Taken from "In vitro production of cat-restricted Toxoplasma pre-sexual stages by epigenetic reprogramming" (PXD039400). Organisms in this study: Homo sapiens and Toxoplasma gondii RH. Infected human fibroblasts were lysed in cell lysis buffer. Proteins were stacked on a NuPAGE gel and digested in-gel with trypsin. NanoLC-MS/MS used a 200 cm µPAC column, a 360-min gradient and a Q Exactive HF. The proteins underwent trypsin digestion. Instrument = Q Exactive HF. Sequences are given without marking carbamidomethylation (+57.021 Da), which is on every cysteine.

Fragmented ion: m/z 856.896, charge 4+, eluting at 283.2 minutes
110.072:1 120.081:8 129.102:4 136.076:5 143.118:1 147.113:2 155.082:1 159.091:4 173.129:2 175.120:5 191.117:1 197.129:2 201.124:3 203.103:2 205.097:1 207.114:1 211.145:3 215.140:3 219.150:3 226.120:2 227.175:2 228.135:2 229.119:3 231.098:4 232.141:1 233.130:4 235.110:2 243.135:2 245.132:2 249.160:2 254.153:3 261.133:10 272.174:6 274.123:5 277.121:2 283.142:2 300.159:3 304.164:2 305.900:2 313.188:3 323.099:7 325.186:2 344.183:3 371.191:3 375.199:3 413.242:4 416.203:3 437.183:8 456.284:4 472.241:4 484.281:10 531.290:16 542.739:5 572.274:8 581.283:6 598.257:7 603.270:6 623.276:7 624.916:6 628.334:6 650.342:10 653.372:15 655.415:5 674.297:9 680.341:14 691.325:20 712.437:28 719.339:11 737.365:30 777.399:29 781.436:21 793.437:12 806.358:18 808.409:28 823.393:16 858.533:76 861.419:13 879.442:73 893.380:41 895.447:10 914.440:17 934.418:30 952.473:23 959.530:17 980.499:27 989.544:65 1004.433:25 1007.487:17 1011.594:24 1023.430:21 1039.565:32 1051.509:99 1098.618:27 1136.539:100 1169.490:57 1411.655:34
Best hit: TEIFCGGLPYSTTESELKELFESDCGPTTR 90%
Modified residues: only the fixed ones | Backbone bonds with an ion: 9 of 29 | Order not fixed by the main ion series: T1-E2, F4-K18, E19-L20, F21-E22, G26-T29
Annotated peaks:
F immonium	120.081
Y immonium	136.076
y1	175.120
a2	203.103
b2	231.098
b3	344.183
y5	531.290
y6-17	674.297
y6	691.325
y7	806.358
y8	893.380
b18(2+)	1007.487
y10	1169.490